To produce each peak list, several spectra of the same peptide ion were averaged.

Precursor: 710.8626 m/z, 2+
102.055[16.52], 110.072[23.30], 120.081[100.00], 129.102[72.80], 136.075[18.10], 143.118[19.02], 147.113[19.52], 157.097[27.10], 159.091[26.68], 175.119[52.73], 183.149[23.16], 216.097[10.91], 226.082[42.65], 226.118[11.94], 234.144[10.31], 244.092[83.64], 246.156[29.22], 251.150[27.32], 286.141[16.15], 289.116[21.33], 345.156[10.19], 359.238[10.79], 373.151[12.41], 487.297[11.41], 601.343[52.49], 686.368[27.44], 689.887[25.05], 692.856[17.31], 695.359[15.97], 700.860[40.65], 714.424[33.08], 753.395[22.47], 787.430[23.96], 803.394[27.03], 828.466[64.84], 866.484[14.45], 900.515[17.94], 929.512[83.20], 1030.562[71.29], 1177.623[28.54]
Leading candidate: ENFTTNLNQLAR
Probability: 0.99
PTMs: none | Molecular formula: C60H97N19O21 | Theoretical neutral mass: 1419.7106 Da
Annotated peaks: imm F = 120.081 | b2 = 244.092 | y8 = 929.512 | y9 = 1030.562 | y7 = 828.466 | y1 = 175.119 | y5 = 601.343 | b2-H2O = 226.082 | y6 = 714.424 | y2 = 246.156 | y10 = 1177.623 | a1 = 102.055 | b3-H2O = 373.151 | y4 = 487.297 | a2 = 216.097 | y3 = 359.238

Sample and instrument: The biological source of the sample is Escherichia coli. Fragmentation mode: HCD.